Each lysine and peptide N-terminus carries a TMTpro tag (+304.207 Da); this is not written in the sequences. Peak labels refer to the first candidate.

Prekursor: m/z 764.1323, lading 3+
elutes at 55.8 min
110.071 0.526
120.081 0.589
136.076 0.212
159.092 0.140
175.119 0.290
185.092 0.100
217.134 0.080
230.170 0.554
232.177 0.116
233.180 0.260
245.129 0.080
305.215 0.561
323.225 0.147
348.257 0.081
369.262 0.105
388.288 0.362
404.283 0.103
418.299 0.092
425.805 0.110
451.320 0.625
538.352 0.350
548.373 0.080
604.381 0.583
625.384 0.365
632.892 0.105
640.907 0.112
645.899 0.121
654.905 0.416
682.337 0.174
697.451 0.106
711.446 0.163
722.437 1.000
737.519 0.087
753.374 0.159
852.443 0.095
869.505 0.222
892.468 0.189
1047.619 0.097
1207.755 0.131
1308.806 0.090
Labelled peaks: 451.320 = y1 +K | 538.352 = y2 +S | 625.384 = y3 +S | 722.437 = y4 +P | 869.505 = y5 +F | 737.519 = b1 +K | 369.262 = b1++ | 425.805 = b2++ +L | 1207.755 = b5 +LED | 604.381 = b5++ | 1308.806 = b6 +T | 654.905 = b6++ | 711.446 = b7++ +L | 645.899 = b6-H2O++ | 185.092 = int PS | 217.134 = int FP-CO | 245.129 = int FP | 120.081 = imm(F) | 305.215 = cleaved tag
First choice: KLLEDTLFPSSK
Confidence: confident
Elemental formula: C87[13C]21H179N17[15N]6O29; Calculated monoisotopic mass: 2289.3766 Da; Error: -0.7 ppm; Bonds covered: 9 of 11; Source protein: Chromosome alignment-maintaining phosphoprotein 1 (CHAMP1, Q96JM3); Residues: 606-617; Species: Homo sapiens; Stretches of unproven order: L3-D5

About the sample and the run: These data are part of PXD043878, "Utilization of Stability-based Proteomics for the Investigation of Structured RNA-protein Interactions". The sample was taken from Homo sapiens. Sample conditions: strain: LNCaP; material: nuclear lysate. The protease used was trypsin. Instrument and fragmentation method: Orbitrap Exploris 480, HCD.